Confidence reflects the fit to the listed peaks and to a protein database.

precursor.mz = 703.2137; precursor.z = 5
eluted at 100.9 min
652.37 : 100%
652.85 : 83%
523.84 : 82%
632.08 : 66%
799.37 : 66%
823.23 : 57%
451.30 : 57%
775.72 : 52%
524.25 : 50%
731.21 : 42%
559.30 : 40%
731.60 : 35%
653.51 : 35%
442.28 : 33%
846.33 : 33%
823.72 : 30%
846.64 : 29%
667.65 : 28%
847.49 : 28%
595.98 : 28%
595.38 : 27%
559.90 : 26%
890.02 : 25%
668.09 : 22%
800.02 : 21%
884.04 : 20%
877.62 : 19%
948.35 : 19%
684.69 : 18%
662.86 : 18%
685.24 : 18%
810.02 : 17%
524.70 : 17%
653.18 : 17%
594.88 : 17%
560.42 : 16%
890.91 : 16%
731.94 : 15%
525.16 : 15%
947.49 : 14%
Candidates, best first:
1) [TMTpro]-LTVEVPFEELK[TMTpro]DSLDAAYK[TMTpro]K[TMTpro], probability 90%
Chemical formula: C137[13C]28H267N27[15N]8O46
Theoretical neutral mass: 3511.0332 Da
Mass error: -0.3 ppm
Cleavages seen: 8 of 19
Protein: Trigger factor (tig, A0ABY3WR90)
Protein positions: 15-34
Protein's organism: Streptomyces formicae
Residues the ladder does not order: L1-V5, P6-L10, D12-L14
Fragment assignments: y2²⁺ 442.28, y1 451.30, y3²⁺ 523.84, y5²⁺ 594.88, y6²⁺ 652.37, y10³⁺ 684.69, b10²⁺ 731.21, y9²⁺ 810.02, b5 846.33, b11²⁺ 947.49

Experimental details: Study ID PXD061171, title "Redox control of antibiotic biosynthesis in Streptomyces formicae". Sample from Streptomyces formicae. Digestion was done with trypsin. MS instrument: Orbitrap Eclipse | fragmentation: CID. Fragment tolerance: 0.5 m/z.